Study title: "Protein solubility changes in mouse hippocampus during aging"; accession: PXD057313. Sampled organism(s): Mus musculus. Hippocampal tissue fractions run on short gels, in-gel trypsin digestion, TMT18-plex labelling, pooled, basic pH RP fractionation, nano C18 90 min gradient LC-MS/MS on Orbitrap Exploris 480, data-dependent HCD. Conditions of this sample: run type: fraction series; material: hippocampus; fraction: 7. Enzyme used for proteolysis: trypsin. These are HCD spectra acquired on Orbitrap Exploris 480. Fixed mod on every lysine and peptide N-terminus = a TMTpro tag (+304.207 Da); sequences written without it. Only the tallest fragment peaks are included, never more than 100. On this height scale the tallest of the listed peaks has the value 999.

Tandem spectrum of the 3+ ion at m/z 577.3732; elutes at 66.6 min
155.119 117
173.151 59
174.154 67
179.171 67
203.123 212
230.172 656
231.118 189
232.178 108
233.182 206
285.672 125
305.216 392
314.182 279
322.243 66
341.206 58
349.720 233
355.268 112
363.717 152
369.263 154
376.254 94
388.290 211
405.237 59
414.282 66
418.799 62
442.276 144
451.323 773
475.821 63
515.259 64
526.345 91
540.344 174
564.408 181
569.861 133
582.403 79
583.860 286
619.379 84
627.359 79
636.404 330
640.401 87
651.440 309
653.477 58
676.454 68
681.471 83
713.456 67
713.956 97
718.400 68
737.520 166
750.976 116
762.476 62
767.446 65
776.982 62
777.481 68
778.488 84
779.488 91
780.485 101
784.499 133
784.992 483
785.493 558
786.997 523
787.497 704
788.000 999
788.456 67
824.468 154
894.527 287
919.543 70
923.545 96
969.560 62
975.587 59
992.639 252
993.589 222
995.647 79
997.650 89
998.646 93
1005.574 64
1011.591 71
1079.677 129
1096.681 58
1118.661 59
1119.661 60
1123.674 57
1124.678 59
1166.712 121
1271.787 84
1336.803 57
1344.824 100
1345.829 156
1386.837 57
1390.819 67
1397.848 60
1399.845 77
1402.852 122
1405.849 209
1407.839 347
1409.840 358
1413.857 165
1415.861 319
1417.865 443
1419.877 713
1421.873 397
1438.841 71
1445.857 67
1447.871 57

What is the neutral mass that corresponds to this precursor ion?
Multiplying (m/z − 1.00728) by 3 gives a neutral mass of 1729.098 Da.

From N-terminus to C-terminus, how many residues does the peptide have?
It has 7 residues.

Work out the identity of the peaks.
y1+ 451.32
y2+ 564.41
y3+ 651.44
y4+ 780.49
y5+ 894.53
y6+ 993.59
b1+ 737.52
b1++ 369.26
b2++ 418.80
b3++ 475.82
b4+ 1079.68
b4++ 540.34
b5+ 1166.71
b5++ 583.86
b6++ 640.40
y4-H2O+ 762.48
y6-H2O+ 975.59
whole tag 305.22

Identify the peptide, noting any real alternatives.
* KVNESIK (99%)